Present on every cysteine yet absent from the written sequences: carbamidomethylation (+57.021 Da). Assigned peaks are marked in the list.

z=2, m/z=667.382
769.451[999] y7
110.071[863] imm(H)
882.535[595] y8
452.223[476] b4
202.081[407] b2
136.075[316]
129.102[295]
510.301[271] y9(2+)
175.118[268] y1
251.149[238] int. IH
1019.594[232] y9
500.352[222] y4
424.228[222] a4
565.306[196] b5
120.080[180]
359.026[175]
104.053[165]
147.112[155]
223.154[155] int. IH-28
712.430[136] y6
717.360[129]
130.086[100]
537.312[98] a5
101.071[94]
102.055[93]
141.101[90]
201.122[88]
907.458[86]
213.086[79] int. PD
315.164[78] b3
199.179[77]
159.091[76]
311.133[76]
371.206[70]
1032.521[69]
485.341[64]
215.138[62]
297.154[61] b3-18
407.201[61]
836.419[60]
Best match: SNIHLGPDVLLR
Conf.: confident
Modifications: none | Formula: C59H100N18O17 | Calculated monoisotopic mass: 1332.7514 Da | Matched intensity: 68% | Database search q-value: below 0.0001 | Protein's organism: Sparus aurata | Observed mass: 1332.749 Da | Order taken from the database: S1-N2, P7-D8, V9-L11

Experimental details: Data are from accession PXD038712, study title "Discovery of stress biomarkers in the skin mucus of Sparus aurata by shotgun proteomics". Organism of origin: Sparus aurata. Sample conditions: material: skin mucus; treatment: hypoxia. The protease here was trypsin. Instrument of acquisition: Q Exactive.